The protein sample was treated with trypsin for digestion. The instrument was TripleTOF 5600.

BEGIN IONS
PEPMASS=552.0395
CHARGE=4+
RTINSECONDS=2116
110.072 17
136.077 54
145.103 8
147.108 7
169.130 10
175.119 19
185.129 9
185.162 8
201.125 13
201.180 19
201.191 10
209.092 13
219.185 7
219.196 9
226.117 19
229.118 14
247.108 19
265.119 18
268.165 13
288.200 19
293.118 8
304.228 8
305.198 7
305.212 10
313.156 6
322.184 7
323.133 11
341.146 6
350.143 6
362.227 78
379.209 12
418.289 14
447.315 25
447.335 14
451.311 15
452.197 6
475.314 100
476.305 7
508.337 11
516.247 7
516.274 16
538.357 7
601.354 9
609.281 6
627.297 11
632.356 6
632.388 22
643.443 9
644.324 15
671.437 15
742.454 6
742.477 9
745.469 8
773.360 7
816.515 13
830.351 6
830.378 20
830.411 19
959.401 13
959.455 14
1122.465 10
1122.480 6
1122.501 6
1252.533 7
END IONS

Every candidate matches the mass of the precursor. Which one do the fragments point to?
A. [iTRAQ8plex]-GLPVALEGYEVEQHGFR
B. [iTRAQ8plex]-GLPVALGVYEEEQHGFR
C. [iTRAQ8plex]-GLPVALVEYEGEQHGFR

Candidate C: [iTRAQ8plex]-GLPVALVEYEGEQHGFR. Match counts for b and y ions: 9 for A, 9 for B and 11 for C.

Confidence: 99%
Annotated peaks:
* 110.072 = imm H
* 136.077 = imm Y
* 175.119 = y(1)
* 268.165 = int. PVA
* 305.212 = tag ion
* 322.184 = y(2)
* 379.209 = y(3)
* 447.315 = a(2)
* 475.314 = b(2)
* 516.274 = y(4)
* 627.297 = y(5)-NH3
* 643.443 = a(4)
* 644.324 = y(5)
* 671.437 = b(4)
* 742.477 = b(5)
* 773.360 = y(6)
* 830.378 = y(7)
* 1122.501 = y(9)